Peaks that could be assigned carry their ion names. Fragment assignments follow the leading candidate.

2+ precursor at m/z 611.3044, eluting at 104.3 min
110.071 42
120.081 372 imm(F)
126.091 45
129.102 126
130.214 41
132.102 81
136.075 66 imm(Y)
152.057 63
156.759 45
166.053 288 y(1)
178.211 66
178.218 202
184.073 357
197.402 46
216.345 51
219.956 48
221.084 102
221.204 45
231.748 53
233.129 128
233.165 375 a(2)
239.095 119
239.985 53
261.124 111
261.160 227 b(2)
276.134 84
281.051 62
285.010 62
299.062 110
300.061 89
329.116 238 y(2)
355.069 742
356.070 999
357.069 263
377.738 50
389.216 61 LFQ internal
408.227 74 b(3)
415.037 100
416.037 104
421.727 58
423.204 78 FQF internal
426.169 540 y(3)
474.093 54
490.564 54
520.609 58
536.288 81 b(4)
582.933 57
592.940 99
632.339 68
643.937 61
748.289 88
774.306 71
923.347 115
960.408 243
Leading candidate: FLFQFIPYM(+15.99) 0.99
Chemical formula: C63H84N10O13S | Precursor mass error: +0.2 ppm | From protein: Methylsterol monooxygenase 1 (MSMO1, Q15800) | Species: Homo sapiens | Observed mass: 1220.594 Da

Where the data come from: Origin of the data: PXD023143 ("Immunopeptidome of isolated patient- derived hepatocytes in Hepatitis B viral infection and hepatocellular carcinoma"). The sample was taken from Homo sapiens. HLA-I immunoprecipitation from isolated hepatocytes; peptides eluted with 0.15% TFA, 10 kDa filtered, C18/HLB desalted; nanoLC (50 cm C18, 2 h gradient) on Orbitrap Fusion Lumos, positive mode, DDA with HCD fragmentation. Digestion protocol: none (no protease). The mass spectrometer used was Orbitrap Fusion Lumos, with HCD as the fragmentation method.